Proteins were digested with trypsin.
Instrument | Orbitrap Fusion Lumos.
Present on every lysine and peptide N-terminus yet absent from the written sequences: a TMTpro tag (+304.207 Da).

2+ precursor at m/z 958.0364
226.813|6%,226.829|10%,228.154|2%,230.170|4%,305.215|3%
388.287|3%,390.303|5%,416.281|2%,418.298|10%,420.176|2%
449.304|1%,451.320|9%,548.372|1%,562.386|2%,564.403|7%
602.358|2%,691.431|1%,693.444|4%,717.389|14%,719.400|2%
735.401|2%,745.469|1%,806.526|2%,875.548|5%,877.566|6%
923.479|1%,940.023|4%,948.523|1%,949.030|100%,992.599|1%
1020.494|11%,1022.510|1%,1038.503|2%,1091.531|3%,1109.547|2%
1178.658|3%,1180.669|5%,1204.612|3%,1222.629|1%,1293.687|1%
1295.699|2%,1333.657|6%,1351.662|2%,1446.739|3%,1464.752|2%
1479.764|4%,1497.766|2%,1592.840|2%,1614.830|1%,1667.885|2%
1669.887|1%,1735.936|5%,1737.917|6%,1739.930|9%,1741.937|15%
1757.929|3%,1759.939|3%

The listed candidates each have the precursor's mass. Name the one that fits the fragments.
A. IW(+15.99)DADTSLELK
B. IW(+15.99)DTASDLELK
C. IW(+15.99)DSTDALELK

It's C: IW(+15.99)DSTDALELK. Matched b and y ions per candidate: 14 for A, 13 for B and 17 for C.

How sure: good
Peak assignments: 305.215 = whole tag | 390.303 = a1 | 418.298 = b1 | 451.320 = y1 | 564.403 = y2 | 602.358 = b2-H2O | 693.444 = y3 | 717.389 = b3-H2O | 735.401 = b3 | 806.526 = y4 | 877.566 = y5 | 923.479 = b5 | 949.030 = parent-H2O 2+ | 992.599 = y6 | 1020.494 = b6-H2O | 1038.503 = b6 | 1091.531 = b7-H2O | 1109.547 = b7 | 1180.669 = y8 | 1204.612 = b8-H2O | 1222.629 = b8 | 1295.699 = y9 | 1333.657 = b9-H2O | 1351.662 = b9 | 1446.739 = b10-H2O | 1464.752 = b10 | 1479.764 = y10-H2O | 1497.766 = y10